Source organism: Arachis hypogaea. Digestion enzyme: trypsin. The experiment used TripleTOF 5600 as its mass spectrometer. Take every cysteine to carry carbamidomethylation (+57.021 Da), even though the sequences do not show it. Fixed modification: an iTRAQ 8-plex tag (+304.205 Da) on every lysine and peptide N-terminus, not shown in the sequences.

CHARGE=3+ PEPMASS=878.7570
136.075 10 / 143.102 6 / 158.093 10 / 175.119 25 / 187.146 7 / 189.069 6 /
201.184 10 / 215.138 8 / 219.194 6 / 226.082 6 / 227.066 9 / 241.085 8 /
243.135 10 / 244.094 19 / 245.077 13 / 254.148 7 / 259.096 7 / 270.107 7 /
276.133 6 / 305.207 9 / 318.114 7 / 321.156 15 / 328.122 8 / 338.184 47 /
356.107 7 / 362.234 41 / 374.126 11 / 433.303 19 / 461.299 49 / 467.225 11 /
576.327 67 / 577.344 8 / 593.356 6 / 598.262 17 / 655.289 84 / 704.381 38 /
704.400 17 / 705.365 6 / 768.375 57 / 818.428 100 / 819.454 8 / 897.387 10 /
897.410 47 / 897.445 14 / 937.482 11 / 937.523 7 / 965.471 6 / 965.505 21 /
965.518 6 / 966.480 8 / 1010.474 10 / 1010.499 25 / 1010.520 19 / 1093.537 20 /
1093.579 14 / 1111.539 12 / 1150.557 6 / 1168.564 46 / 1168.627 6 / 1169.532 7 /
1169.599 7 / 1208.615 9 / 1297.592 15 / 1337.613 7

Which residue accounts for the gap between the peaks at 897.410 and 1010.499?
The gap amounts to 113.089; the matching residue is leucine or isoleucine (L/I) at residue mass 113.084.

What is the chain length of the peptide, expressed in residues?
The peptide is 20 residues long.

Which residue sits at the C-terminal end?
Arginine, symbol R.

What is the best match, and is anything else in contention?
1. GVDQNFQDEEGTLEIGMEYR, probability 0.99

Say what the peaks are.
b5	818.428
y5	655.289
b3	576.327
y6	768.375
b2	461.299
y2	338.184
y7	897.410
y10	1168.564
b1	362.234
b4	704.381
y1	175.119
y8	1010.499
b6	965.505
b7	1093.537
internal DQ	244.094
a2	433.303
y4	598.262
y11	1297.592
y2-NH3	321.156
internal DE	245.077
y9	1111.539
y3	467.225
internal LE	243.135
y1-NH3	158.093
imm. Y	136.075
internal DE-H2O	227.066
internal TL	215.138
b9	1337.613
internal GM	189.069
y10-H2O	1150.557
internal FQ	276.133

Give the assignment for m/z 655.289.
The peak at m/z 655.289 is assigned to y5, which represents the last 5 residues (GMEYR), charge 1+.